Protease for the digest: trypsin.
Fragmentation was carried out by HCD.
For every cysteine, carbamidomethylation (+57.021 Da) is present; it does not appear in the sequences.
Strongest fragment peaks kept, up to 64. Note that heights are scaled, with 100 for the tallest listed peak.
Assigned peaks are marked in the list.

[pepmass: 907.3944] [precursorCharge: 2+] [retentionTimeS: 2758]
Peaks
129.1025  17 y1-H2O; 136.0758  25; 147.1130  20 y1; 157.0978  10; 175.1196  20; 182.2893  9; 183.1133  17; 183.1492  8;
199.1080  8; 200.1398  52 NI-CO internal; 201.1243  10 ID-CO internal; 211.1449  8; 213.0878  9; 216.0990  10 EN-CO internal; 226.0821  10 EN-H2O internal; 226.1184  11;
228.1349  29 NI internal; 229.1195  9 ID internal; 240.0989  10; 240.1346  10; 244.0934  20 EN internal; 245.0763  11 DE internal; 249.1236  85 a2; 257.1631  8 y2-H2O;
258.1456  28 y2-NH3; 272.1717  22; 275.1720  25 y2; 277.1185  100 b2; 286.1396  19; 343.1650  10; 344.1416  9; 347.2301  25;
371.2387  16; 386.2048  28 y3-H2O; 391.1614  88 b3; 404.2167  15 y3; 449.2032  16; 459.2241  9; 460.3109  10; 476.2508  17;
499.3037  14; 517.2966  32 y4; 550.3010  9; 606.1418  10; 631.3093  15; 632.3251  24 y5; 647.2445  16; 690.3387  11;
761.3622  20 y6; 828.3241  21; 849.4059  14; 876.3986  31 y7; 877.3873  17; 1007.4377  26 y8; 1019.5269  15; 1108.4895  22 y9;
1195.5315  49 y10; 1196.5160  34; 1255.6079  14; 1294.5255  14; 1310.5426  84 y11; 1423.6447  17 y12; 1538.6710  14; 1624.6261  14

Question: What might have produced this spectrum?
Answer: {"FENIDSTMDEDLEQK": "99%"}